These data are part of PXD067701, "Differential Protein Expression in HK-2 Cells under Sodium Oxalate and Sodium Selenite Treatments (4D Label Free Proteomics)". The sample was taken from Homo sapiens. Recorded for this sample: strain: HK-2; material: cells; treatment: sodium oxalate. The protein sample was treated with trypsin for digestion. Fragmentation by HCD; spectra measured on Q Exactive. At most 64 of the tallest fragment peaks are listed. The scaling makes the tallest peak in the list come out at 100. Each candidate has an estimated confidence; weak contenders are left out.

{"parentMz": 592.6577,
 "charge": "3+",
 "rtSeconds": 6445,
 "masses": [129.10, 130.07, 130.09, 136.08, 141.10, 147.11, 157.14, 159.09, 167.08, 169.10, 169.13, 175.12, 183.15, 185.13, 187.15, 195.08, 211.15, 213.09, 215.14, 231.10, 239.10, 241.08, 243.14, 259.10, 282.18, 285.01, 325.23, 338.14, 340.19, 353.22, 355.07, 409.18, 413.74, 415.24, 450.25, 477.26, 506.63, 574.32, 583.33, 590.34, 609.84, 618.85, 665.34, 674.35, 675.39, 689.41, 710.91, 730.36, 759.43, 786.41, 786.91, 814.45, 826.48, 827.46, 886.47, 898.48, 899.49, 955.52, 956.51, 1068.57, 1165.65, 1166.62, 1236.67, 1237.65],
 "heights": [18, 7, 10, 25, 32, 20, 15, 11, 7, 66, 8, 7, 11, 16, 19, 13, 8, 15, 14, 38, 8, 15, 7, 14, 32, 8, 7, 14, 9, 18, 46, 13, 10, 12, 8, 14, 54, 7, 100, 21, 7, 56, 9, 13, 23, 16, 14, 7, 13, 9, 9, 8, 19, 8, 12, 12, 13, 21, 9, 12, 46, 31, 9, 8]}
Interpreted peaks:
147.11 y(1)+
477.26 y(4)+
590.34 y(5)+
689.41 y(6)+
413.74 y(7)++
955.52 y(8)+
1068.57 y(9)+
1165.65 y(10)+
583.33 y(10)++
1236.67 y(11)+
618.85 y(11)++
675.39 y(12)++
710.91 y(13)++
759.43 y(14)++
506.63 y(14)+++
259.10 b(2)+
129.10 y(1)-H2O+
130.09 y(1)-NH3+
574.32 y(10)-H2O++
609.84 y(11)-H2O++
241.08 b(2)-H2O+
338.14 b(3)-H2O+
409.18 b(4)-H2O+
231.10 a(2)+
282.18 int PAI
340.19 int PIE
353.22 int PAIA
159.09 W immonium
Suggested sequence: EEPAIAPIEHVLSGWK
Posterior probability: 99%
PTMs: none
Formula: C82H126N20O24
Matched intensity: 55%
Bonds covered: 12 of 15
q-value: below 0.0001
From protein: U3 small nucleolar RNA-associated protein 14 homolog A (UTP14A, Q9BVJ6)
Organism: Homo sapiens
Precursor neutral mass: 1774.951 Da
Residues whose order the peaks leave open: S13-W15